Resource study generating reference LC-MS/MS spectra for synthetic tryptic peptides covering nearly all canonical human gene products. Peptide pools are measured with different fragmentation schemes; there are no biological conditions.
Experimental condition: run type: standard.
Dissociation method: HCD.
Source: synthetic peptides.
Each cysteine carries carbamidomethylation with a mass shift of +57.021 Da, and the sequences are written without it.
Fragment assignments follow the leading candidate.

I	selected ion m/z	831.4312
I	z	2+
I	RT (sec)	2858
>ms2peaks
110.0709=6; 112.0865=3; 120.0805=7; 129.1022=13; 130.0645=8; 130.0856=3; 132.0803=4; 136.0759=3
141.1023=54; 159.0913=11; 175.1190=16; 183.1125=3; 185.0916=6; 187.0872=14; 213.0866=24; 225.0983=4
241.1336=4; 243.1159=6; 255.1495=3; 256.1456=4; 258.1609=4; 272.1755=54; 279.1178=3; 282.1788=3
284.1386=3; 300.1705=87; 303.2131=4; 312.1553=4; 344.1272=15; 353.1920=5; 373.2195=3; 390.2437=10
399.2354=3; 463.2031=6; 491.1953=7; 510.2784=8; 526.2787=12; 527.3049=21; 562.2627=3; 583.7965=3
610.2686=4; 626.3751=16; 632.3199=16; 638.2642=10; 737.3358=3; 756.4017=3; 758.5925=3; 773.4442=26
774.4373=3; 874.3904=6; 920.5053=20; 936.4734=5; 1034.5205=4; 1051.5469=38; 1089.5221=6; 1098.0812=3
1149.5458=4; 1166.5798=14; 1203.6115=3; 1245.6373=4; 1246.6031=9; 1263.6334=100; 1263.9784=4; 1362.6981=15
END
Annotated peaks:
y1 +R 175.1190
y2 +K 303.2131
y3 +S 390.2437
y4 +H 527.3049
y5 +V 626.3751
y6 +F 773.4442
y7 +F 920.5053
y8 +M 1051.5469
y8++ 526.2787
y9 +D 1166.5798
y9++ 583.7965
y10 +P 1263.6334
y10++ 632.3199
y11 +V 1362.6981
b2 +IW 300.1705
b3 +V 399.2354
y3-NH3 373.2195
y4-NH3 510.2784
y6-NH3 756.4017
y8-NH3 1034.5205
y9-NH3 1149.5458
y10-H2O 1245.6373
y10-NH3 1246.6031
a2 272.1755
internal PD-CO 185.0916
internal PD 213.0866
internal HS 225.0983
internal MF 279.1178
internal VPD 312.1553
internal PDM 344.1272
internal HSK 353.1920
internal PDMF 491.1953
internal PDMFF 638.2642
internal PDMFFV 737.3358
imm H 110.0709
imm R-NH3 112.0865
imm F 120.0805
imm W 159.0913
Call: IWVPDMFFVHSKR (99%)
Monoisotopic mass: 1660.8548 Da
Bond coverage: 11 of 12
Stretches of unproven order: I1-W2